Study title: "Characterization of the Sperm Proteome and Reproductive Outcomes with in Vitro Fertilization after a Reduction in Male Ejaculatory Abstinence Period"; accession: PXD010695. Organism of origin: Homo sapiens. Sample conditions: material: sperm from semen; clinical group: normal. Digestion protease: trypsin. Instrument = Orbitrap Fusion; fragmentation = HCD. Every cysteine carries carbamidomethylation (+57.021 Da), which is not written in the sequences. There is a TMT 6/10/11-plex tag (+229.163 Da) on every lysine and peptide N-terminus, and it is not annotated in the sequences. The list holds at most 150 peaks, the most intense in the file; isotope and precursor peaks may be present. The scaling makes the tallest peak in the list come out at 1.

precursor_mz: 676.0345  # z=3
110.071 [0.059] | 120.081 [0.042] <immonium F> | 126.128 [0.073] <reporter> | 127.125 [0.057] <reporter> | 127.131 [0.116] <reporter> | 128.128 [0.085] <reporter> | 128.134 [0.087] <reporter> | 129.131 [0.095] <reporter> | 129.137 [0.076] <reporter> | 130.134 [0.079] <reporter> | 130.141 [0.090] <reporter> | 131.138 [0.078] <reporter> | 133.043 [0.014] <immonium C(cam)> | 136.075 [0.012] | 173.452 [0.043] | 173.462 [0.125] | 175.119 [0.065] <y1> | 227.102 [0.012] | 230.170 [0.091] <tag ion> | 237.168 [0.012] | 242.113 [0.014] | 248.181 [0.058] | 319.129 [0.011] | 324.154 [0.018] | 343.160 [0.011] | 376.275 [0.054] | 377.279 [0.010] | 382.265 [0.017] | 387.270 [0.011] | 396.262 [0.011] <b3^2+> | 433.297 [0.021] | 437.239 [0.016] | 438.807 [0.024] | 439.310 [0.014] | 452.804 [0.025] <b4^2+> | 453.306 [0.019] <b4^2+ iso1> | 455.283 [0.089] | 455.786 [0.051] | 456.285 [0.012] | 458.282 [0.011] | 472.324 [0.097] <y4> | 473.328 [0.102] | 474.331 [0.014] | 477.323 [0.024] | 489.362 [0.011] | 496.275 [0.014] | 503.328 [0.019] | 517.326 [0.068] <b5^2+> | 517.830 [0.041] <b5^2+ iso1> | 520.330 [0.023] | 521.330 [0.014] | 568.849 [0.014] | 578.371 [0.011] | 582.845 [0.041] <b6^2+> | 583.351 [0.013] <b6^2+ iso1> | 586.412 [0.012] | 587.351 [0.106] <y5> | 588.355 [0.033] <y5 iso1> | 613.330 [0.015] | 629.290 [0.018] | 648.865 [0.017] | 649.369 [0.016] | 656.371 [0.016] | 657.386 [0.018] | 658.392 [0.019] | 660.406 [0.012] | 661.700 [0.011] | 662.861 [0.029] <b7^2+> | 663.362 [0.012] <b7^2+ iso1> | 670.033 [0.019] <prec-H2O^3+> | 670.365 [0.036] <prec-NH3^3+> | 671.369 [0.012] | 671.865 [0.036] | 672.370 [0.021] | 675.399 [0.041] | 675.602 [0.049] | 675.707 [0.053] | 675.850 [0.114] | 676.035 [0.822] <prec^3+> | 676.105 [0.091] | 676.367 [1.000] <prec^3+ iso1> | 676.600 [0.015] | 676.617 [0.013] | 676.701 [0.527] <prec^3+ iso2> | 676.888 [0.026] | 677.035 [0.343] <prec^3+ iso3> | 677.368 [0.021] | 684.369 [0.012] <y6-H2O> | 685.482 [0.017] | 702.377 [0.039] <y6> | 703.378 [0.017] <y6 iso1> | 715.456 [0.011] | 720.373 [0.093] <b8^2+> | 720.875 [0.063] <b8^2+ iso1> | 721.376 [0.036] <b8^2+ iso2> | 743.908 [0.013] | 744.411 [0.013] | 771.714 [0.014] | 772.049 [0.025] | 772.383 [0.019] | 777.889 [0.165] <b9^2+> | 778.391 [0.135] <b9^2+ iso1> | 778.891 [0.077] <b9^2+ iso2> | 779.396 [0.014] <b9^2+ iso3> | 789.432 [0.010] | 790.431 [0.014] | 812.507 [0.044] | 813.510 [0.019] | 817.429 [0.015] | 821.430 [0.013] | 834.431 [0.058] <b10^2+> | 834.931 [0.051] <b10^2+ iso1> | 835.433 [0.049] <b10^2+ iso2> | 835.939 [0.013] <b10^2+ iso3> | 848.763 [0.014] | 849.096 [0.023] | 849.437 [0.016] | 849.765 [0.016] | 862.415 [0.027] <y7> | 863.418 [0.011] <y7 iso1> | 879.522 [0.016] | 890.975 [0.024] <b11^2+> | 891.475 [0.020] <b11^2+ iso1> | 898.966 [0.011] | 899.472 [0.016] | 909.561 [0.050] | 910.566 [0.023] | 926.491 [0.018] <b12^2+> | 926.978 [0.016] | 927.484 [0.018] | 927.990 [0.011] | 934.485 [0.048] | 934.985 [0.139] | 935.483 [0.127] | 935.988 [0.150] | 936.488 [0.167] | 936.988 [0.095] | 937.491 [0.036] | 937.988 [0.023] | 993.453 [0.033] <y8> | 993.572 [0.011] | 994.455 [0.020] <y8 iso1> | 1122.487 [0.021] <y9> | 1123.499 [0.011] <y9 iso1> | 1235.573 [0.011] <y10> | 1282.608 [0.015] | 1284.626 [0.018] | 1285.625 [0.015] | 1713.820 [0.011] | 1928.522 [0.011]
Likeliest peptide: GKFLEMCN[+0.9840]DLLAR
Confidence: 99%
Modified residues: deamidation on N8 | Elemental formula: C83[13C]8H150N20[15N]2O25S2 | Precursor mass error: +1.2 ppm | Share of listed intensity explained: 65% | Taxon: Homo sapiens